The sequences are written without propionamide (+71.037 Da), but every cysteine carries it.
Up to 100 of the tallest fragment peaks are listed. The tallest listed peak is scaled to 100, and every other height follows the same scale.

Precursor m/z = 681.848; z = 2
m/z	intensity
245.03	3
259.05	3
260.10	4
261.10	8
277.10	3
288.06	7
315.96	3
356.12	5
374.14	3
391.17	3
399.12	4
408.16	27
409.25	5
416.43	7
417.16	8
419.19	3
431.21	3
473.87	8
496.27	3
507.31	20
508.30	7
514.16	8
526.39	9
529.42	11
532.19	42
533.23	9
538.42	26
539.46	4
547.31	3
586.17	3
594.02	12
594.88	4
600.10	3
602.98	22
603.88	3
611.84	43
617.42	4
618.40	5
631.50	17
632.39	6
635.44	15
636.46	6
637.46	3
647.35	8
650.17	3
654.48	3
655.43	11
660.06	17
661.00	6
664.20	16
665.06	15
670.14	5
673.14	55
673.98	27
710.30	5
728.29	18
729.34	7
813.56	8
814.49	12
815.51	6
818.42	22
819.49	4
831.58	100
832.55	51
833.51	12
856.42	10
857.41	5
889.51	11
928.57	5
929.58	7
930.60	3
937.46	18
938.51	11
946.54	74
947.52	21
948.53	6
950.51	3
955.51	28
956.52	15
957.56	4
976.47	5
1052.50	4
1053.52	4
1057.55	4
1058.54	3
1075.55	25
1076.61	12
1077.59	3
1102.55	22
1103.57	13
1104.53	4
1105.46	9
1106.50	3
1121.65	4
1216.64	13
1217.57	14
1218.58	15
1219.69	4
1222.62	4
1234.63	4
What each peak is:
y2	261.10
y3	408.16
y4	507.31
y5	635.44
y7	831.58
y8	946.54
y8^2	473.87
y9	1075.55
y9^2	538.42
y10^2	602.98
y11^2	631.50
b3	288.06
b4	417.16
b5	532.19
b7	728.29
b8	856.42
b9	955.51
b10	1102.55
b11	1216.64
y3-17	391.17
y5-18	617.42
y5-17	618.40
y7-17	814.49
y8-18	928.57
y8-17	929.58
y9-18	1057.55
y9-18^2	529.42
b4-18	399.12
b5-18	514.16
b7-18	710.30
b9-18	937.46
a3	260.10
prec-18^2	673.14
y3 13C	409.25
y4 13C	508.30
b5 13C	533.23
y5 13C	636.46
b7 13C	729.34
y7-17 13C	815.51
y7 13C	832.55
b8 13C	857.41
y8-17 13C	930.60
b9-18 13C	938.51
y8 13C	947.52
b9 13C	956.52
y9 13C	1076.61
b10 13C	1103.57
Likeliest peptide: TGEEDPVKVFNK
How sure: confident, 99%
Lower-ranked matches: -
Calculated mass: 1361.6827 Da
Intensity explained: 67%
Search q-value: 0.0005
Observed mass: 1361.681 Da
Order not shown by the fragments: P6-V7

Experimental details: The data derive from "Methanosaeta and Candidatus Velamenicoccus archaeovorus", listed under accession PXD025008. Sample details: run type: fraction series; organism: Methanosaeta and Candidatus Velamenicoccus archaeovorus (enrichment culture); material: cells; medium: methanogenic medium with limonene as carbon source; extract: 10 000 S pellet (10kS cells); fraction: gel slice 10. The protease here was trypsin. Tandem mass spectra were obtained on LTQ Orbitrap Velos by means of CID fragmentation. Fragment masses are of low resolution, good to about 0.5 m/z.